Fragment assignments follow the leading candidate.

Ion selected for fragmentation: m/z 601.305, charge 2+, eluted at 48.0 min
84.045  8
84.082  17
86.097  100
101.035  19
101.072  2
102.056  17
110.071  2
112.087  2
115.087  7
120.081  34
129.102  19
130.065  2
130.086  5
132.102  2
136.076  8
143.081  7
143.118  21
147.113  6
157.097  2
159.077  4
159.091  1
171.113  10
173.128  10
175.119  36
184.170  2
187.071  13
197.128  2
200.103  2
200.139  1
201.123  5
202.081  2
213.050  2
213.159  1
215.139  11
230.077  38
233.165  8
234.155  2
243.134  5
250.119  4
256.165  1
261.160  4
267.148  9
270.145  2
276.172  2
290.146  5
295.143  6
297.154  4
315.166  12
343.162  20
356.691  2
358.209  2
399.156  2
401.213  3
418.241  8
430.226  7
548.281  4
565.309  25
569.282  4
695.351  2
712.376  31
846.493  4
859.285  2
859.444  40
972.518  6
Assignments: 175.119 y1+ +R | 290.146 y2+ +D | 418.241 y3+ +K | 565.309 y4+ +F | 712.376 y5+ +F | 356.691 y5++ | 859.444 y6+ +F | 430.226 y6++ | 101.035 b1+ +(+43.01)-G | 230.077 b2+ +E | 343.162 b3+ +I | 401.213 y3-NH3+ | 548.281 y4-NH3+ | 695.351 y5-NH3+ | 202.081 a2+ | 315.166 a3+ | 215.139 int EI-CO | 233.165 int IF-CO | 243.134 int EI | 261.160 int IF | 267.148 int FF-CO | 276.172 int FK | 295.143 int FF | 84.045 Imm-E-H2O | 84.082 Imm-K-NH3 | 86.097 Imm-L/I | 102.056 Imm-E | 112.087 Imm-R-NH3 | 120.081 Imm-F
Best candidate: (+43.01)-GEIFFFKDR [99%]
PTMs: carbamylation on the N-terminus
Elemental formula: C57H80N14O15
Calculated mass: 1200.5928 Da
Explained intensity: 74%
Backbone bonds with an ion: 8 of 8
Protein's organism: Homo sapiens

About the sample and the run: The sample was sourced from Homo sapiens. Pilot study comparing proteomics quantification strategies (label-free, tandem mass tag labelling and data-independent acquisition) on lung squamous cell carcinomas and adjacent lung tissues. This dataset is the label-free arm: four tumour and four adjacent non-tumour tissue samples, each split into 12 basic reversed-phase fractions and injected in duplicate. Conditions of this sample: material: lung tissue; clinical group: lung squamous cell carcinoma tumor; method: label-free LC-MS/MS, Q Exactive, basic reversed-phase fractionation; fraction: bRPLC fraction 12. Peptides were produced with trypsin as the protease. Tandem mass spectra were obtained by HCD.